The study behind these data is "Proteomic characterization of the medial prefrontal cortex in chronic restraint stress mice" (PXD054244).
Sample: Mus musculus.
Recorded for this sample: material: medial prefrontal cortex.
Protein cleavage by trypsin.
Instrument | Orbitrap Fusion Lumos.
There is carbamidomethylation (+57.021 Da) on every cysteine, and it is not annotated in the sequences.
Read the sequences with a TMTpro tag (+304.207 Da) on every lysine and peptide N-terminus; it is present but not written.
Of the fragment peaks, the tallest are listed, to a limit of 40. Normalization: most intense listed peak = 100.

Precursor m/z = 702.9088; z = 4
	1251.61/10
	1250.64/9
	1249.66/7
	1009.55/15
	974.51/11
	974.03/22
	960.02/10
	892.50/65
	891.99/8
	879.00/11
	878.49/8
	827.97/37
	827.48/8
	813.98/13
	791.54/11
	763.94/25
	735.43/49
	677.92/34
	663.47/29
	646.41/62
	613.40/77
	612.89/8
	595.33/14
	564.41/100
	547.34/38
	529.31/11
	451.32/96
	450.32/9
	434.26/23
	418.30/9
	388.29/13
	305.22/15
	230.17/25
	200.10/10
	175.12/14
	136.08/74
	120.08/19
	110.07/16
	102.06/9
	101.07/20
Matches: {"ELVFKEDGQEYAQVIK": "99%"}
Modifications: only the fixed ones
Elemental formula: C110[13C]21H209N23[15N]6O37
Monoisotopic mass: 2807.5891 Da
Error: +6.1 ppm
Bonds covered: 14 of 15
Annotated peaks: 564.41 y2, 451.32 y1, 613.40 b5^2+, 136.08 Y immonium, 892.50 b10^2+, 646.41 b3, 735.43 b7^2+, 547.34 b2, 827.97 b9^2+, 677.92 b6^2+, 663.47 y3, 763.94 b8^2+, 434.26 b1, 974.03 b11^2+, 101.07 Q immonium, 120.08 F immonium, 1009.55 b12^2+, 305.22 tag ion, 791.54 y4, 200.10 int. AQ, 102.06 E immonium